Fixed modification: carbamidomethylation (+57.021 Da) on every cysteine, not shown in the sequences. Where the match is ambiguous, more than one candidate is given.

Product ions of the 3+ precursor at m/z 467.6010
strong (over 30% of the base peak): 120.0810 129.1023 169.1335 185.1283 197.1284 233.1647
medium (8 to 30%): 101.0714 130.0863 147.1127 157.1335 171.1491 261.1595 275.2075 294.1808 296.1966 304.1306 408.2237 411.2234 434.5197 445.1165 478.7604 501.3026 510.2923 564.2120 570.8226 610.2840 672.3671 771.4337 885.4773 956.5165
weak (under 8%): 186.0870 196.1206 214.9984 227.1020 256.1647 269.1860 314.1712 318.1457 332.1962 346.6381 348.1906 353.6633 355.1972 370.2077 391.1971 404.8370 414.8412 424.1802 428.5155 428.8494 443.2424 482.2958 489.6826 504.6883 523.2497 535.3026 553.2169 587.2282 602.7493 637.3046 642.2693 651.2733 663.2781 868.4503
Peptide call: FIALANVGNPEKK - high, 99%
Modified residues: none
Monoisotopic mass: 1399.7823 Da
Precursor mass error: -0.8 ppm
Intensity explained: 45%
Bond coverage: 9 of 12
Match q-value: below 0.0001
Source protein: CWF19-like protein 1 (Cwf19l1, Q8CI33)
Protein's organism: Mus musculus
Peak identities: 120.0810: Imm-F | 129.1023: y1-H2O | 130.0863: y1-NH3 | 147.1127: y1 | 233.1647: a2 | 256.1647: ALA internal | 261.1595: b2 | 275.2075: y2 | 332.1962: b3 | 355.1972: PEK internal | 370.2077: ALAN internal | 443.2424: y8²⁺ | 478.7604: y9²⁺ | 501.3026: y4 | 535.3026: y10²⁺ | 570.8226: y11²⁺ | 672.3671: y6 | 771.4337: y7 | 868.4503: y8-NH3 | 885.4773: y8 | 956.5165: y9

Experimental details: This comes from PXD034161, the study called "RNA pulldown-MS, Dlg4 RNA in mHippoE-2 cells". The sample was taken from Mus musculus. Recorded for this sample: strain: mHippoE-2; material: hippocampal cell line lysate; extract: RNA pulldown, streptavidin-agarose, biotin elution. The proteins had been digested by trypsin. Tandem mass spectra were obtained on Q Exactive HF.